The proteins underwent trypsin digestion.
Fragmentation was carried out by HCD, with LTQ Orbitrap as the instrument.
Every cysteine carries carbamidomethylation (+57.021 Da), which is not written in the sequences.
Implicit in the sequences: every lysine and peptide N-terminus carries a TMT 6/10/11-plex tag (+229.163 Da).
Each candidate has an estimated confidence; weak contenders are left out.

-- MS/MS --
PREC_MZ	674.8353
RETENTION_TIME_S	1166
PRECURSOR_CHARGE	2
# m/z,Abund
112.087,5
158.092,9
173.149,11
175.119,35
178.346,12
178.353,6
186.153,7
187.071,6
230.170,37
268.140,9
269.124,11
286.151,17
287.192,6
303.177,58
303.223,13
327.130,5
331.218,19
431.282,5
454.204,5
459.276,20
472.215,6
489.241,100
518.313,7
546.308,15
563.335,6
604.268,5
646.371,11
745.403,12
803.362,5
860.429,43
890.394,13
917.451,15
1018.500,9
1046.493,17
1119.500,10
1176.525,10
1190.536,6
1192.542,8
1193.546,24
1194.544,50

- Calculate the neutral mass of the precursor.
  1347.656 Da [(m/z − 1.00728) × 2].

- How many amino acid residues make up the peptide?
  The peptide is 10 residues long.

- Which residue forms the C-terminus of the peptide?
  Residue: arginine (R).

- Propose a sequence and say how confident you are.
  TQSQADGEQR - very strong

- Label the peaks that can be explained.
  112.09,imm(R-NH3)
158.09,y1-NH3
175.12,y1
187.07,int AD
230.17,intact tag
286.15,y2-NH3
303.18,y2
303.22,a1
331.22,b1
431.28,a2
459.28,b2
472.22,y4-NH3
489.24,y4
518.31,a3
546.31,b3
604.27,y5
745.40,b5
803.36,y7
860.43,b6
890.39,y8
917.45,b7
1018.50,a8
1046.49,b8

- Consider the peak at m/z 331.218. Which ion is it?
  m/z 331.218 is assigned as b1, that is, the first residue (T), charge 1+.

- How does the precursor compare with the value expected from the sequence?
  By calculation the m/z is 674.8364, which means an error of -1.6 ppm.